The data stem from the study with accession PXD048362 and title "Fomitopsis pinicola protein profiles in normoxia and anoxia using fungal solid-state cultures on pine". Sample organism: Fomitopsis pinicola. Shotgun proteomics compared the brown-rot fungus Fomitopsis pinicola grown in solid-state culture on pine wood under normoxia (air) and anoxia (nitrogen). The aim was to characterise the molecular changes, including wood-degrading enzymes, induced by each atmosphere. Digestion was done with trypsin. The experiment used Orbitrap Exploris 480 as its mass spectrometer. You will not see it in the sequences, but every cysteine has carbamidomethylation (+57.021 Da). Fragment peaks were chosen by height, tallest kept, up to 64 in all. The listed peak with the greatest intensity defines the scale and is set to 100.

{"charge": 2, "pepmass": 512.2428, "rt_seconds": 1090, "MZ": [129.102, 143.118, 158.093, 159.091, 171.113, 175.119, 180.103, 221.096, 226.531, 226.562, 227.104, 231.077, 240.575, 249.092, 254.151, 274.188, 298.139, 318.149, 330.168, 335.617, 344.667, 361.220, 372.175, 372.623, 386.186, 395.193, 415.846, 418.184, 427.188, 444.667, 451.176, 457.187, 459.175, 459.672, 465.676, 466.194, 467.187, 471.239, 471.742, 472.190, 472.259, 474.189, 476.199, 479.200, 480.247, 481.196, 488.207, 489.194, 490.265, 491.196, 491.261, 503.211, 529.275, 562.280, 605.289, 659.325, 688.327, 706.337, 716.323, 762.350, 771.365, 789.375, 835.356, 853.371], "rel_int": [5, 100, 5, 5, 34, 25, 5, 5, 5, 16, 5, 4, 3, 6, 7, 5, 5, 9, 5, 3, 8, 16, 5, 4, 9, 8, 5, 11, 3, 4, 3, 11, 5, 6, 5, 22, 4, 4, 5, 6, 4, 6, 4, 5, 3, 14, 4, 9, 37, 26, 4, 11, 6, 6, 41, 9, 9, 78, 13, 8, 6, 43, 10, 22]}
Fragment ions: a2 143.118 | y6 706.337 | y7-CH4SO 789.375 | y5 605.289 | y4 490.265 | b2 171.113 | y1 175.119 | y7 853.371 | y3 361.220 | y7-H2O++ 418.184 | y7-H2O 835.356 | b3 318.149 | y6-H2O 688.327 | y7-CH4SO++ 395.193 | y6-H2O++ 344.667 | b3-CH4SO 254.151 | M[Oxidation]T internal 249.092 | y1-NH3 158.093 | M[Oxidation]T-CO internal 221.096 | y2 274.188 | precursor-CH4SO++ 480.247 | y7++ 427.188
Rank 1: GLM[Oxidation]TDESVR, probability 0.99
Bonds covered: 7 of 8
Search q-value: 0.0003
Protein: S-(hydroxymethyl)glutathione dehydrogenase (FOMPIDRAFT_1022702, S8EE42)
Observed mass: 1022.471 Da
Order not shown by the fragments: G1-L2